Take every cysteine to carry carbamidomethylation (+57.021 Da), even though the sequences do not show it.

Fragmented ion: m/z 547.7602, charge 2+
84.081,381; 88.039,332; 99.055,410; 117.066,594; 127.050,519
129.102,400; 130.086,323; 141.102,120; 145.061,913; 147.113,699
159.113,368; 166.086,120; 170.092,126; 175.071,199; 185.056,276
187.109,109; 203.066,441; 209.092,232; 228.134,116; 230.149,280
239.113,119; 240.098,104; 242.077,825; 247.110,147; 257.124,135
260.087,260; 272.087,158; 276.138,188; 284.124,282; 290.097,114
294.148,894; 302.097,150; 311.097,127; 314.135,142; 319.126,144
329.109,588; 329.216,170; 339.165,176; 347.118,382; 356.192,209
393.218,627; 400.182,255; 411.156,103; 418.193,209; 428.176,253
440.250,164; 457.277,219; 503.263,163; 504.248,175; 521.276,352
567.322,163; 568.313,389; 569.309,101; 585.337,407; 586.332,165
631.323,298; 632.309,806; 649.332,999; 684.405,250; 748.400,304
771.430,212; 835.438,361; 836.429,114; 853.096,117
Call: GSDSVQQVM(+15.99)K (0.99)
Modifications: oxidation on M9; Calculated mass: 1093.5074 Da; Intensity explained: 77%; Cleavages seen: 8 of 9; Measured neutral mass: 1093.506 Da
Peaks accounted for: 147.113 -> y1 | 294.148 -> y2 | 393.218 -> y3 | 521.276 -> y4 | 649.332 -> y5 | 748.400 -> y6 | 835.438 -> y7 | 145.061 -> b2 | 260.087 -> b3 | 347.118 -> b4 | 129.102 -> y1-18 | 130.086 -> y1-17 | 230.149 -> y2-64 | 276.138 -> y2-18 | 329.216 -> y3-64 | 457.277 -> y4-64 | 503.263 -> y4-18 | 504.248 -> y4-17 | 585.337 -> y5-64 | 632.309 -> y5-17 | 684.405 -> y6-64 | 127.050 -> b2-18 | 242.077 -> b3-18 | 329.109 -> b4-18 | 428.176 -> b5-18 | 117.066 -> a2 | 319.126 -> a4 | 159.113 -> int SV-28 | 175.071 -> int SD-28 | 185.056 -> int SD-18 | 187.109 -> int SV | 203.066 -> int SD | 228.134 -> int VQ | 247.110 -> int VM(+15.99) | 257.124 -> int QQ | 272.087 -> int SDS-18 | 290.097 -> int SDS | 356.192 -> int VQQ | 84.081 -> Imm-K-17 | 88.039 -> Imm-D

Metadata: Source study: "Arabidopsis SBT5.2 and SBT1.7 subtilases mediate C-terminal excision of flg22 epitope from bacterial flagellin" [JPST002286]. Experimental condition: organism: Arabidopsis thaliana; strain: Columbia; material: native 2D gel piece of submerged culture medium; genotype: wild type; medium: B5 liquid medium with 1% sucrose; extract: in-gel Lys-C/trypsin digest. The digestion used trypsin. Mass spectrometer: Q Exactive. Fragmentation method: HCD.